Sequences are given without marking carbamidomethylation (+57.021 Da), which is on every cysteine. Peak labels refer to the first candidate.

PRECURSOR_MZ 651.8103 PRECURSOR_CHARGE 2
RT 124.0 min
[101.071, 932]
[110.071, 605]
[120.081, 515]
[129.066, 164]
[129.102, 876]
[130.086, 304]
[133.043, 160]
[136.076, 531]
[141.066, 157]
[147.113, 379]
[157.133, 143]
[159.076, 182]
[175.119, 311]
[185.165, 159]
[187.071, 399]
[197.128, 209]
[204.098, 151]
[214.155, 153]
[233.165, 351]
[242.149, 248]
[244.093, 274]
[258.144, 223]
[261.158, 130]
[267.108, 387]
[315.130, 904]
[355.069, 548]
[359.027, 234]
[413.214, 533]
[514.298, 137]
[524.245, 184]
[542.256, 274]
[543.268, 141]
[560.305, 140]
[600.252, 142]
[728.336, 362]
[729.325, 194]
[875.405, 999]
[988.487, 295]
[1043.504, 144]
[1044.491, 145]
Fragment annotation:
y(1)	147.11
y(3)	413.21
y(4)	542.26
y(5)	728.34
y(6)	875.41
y(7)	988.49
b(2)	187.07
b(3)	315.13
y(1)-H2O	129.10
y(1)-NH3	130.09
y(2)-H2O	258.14
y(4)-H2O	524.25
a(2)	159.08
int. QI-CO	214.16
int. IF-CO	233.17
int. QI	242.15
int. DQ	244.09
int. IF	261.16
int. EH	267.11
Q immonium	101.07
H immonium	110.07
F immonium	120.08
Best match: ADQIFWEHEK
Confidence in the match: firm
Also possible: nothing close
Elemental formula: C60H83N15O18; Calculated monoisotopic mass: 1301.6041 Da; Mass error: +1.5 ppm; Share of listed intensity explained: 71%; Bonds covered: 7 of 9; Protein's organism: Homo sapiens

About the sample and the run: Sample: Homo sapiens. The sample: material: ejaculated spermatozoa. The sample was digested using trypsin. The fragments were produced by HCD.